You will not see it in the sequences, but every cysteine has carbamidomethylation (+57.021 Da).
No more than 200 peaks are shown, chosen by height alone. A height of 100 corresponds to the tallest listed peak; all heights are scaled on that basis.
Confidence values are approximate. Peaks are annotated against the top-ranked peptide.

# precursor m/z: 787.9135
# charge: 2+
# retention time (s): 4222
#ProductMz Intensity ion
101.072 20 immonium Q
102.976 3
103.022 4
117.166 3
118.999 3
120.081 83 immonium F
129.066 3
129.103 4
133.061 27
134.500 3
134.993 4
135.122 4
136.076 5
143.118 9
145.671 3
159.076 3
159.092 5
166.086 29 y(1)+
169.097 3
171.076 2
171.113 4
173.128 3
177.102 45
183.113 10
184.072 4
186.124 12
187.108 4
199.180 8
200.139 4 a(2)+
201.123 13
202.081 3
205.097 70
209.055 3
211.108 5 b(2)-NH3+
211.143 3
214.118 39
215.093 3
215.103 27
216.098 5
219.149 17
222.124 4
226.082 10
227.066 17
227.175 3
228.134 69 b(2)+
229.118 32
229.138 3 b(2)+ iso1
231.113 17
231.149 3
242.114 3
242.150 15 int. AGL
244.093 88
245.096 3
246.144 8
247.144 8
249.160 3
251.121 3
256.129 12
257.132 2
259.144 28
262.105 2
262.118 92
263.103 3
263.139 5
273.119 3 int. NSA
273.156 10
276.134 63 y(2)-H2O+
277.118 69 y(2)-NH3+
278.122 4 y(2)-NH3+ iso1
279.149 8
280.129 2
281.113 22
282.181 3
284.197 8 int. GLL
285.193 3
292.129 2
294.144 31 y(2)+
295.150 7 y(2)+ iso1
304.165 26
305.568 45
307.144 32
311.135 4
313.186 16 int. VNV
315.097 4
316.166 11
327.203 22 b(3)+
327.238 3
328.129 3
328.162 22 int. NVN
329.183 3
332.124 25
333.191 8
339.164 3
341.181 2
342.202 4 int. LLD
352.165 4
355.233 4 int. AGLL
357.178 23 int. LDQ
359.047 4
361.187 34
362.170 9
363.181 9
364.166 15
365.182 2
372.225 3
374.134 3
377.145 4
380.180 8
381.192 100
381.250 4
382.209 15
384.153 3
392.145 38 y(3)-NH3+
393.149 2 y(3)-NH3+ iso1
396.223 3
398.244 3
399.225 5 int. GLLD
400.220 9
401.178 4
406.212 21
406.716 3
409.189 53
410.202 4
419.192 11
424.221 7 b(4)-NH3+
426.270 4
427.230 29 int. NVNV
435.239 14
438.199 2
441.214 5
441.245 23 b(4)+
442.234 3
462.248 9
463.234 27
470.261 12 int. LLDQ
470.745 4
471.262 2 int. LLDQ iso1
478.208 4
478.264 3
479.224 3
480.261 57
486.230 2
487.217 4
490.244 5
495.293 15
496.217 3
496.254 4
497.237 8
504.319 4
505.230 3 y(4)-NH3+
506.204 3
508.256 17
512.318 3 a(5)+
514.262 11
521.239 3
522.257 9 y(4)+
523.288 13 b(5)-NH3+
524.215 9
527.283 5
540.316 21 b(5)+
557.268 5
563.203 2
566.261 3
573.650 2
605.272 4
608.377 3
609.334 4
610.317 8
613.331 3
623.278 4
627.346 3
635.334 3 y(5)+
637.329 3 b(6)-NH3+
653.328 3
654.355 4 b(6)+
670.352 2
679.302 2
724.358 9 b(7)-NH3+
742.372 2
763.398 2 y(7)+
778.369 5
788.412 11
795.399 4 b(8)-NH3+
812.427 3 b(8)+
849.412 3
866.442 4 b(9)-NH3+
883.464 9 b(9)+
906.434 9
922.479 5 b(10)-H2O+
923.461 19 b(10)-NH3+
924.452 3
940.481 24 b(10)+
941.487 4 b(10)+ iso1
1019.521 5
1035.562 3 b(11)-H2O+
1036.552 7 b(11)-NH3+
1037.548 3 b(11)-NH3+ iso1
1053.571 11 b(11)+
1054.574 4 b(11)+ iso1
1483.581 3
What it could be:
1. INVNVNSAAGLLDQF, probability 98%
Formula: C69H111N19O23 | Bonds covered: 11 of 14 | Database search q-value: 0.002 | From protein: Sushi repeat-containing protein SRPX2 (Srpx2, Q8R054) | Residues: 327-341 | Organism: Mus musculus | Residues the ladder does not order: I1-N2, S7-A8, L12-D13

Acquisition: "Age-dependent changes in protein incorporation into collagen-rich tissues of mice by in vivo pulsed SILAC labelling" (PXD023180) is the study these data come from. Sample: Mus musculus. Digested with trypsin. Which fragmentation method? HCD.